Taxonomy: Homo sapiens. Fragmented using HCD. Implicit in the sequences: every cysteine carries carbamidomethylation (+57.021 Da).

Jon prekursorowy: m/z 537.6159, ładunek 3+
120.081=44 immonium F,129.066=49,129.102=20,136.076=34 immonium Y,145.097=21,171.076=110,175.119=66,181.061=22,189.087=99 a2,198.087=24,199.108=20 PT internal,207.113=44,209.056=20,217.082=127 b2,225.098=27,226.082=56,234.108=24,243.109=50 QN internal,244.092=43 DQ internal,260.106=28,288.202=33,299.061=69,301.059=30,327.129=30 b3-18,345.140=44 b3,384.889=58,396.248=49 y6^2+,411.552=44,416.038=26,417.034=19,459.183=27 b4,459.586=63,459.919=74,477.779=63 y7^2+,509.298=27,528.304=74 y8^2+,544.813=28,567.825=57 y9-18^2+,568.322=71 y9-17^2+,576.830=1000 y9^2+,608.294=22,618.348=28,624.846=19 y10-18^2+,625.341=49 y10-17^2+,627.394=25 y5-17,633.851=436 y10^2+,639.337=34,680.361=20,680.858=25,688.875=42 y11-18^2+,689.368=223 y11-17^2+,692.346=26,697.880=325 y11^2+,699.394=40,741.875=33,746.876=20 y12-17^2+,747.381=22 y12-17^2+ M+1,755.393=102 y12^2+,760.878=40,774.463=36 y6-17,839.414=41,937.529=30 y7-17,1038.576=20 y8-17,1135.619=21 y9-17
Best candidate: TDQNPTYFLRRLS [99%]
Calculated mass: 1609.8213 Da
Explained intensity: 71%
Backbone bonds with an ion: 7 of 12
Source protein: 5'-nucleotidase domain-containing protein 3 (NT5DC3, Q86UY8)
Location: 482-494
Taxon: Homo sapiens
Observed mass: 1609.826 Da